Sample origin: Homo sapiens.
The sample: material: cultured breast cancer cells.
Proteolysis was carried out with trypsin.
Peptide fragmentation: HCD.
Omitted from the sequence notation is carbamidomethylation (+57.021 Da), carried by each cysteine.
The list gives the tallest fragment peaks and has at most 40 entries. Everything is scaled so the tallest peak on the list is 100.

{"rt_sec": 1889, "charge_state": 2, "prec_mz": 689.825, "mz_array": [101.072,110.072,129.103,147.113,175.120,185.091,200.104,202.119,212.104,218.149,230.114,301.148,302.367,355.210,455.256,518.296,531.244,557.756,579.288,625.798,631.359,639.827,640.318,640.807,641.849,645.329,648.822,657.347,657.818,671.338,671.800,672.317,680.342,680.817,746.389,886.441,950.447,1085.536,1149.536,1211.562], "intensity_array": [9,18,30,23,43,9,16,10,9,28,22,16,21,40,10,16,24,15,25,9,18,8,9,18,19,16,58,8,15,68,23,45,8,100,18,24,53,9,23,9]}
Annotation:
147.113 y1
218.149 y2
355.210 y3
631.359 y5
746.389 y6
950.447 y8
1149.536 y10
625.798 y11 2+
230.114 b2
301.148 b3
129.103 y1-H2O
886.441 y8-CH4SO
531.244 y9-NH3 2+
1085.536 y10-CH4SO
212.104 b2-H2O
101.072 a1
202.119 a2
680.817 precursor-H2O 2+
200.104 AQ internal
110.072 imm(H)
Match: QTAQGM[+15.9949]DYLHAK - 0.99
Modified residues: oxidation on M6 | Intensity explained: 53%